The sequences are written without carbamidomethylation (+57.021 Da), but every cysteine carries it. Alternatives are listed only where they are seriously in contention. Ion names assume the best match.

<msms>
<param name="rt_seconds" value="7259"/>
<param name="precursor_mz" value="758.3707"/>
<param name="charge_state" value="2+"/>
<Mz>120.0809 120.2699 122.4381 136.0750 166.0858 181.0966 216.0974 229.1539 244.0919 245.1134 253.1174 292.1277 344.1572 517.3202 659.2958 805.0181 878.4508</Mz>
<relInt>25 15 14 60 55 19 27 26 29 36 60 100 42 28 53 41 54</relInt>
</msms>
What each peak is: 120.0809 imm F | 136.0750 imm Y | 166.0858 y1 | 216.0974 b2 | 244.0919 int(QD) | 253.1174 y2 | 292.1277 int(YQ) | 344.1572 b3 | 659.2958 b6
Peptide matches:
1. TNQDTVLSIYQSF: 90%
Precursor error: +1.0 ppm
Share of listed intensity explained: 66%
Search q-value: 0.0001
Cleavage: one end was not made by the enzyme

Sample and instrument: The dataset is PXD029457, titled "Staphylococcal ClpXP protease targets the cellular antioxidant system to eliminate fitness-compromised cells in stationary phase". In terms of species, the sample is from Staphylococcus aureus. For digestion, trypsin was used. Instrument = Orbitrap Fusion Lumos.